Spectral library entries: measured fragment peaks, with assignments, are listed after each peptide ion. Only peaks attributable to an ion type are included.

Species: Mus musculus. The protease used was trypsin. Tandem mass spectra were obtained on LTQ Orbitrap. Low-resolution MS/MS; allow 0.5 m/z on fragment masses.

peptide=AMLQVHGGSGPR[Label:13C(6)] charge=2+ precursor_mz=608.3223
  900.6(12) <y9>
  772.5(26) <y8>
  680.3(21) <b6>
  673.4(51) <y7>
  599.2(100) <p-H2O++>
  543.1(15) <b5>
  507.3(33) <y10++>
  337.3(9) <y7++>
Match confidence: firm, 99%

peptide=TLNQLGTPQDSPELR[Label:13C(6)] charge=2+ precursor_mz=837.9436
  1381.5(6) <b13>
  1218.5(18) <y11>
  1201.5(4) <y11-NH3>
  1138.2(4) <b11-H2O iso1>
  1137.4(8) <b11-H2O>
  1106.5(7) <y10 iso1>
  1105.4(80) <y10>
  1087.3(17) <y10-H2O>
  1068.4(11) <b10>
  1048.3(16) <y9>
  948.4(11) <y8 iso1>
  947.3(100) <y8>
  929.4(3) <y8-H2O>
  829.1(21) <p-H2O++>
  730.7(24) <y13++>
  728.3(12) <b7>
  721.8(18) <y13-H2O++>
  710.2(11) <b7-H2O>
  609.3(7) <b6-H2O>
  607.2(46) <y5>
  570.3(7) <b5>
  553.3(12) <b5-NH3 or y10++>
  552.2(9) <b5-H2O>
  520.2(27) <y4>
Match confidence: firm, 99%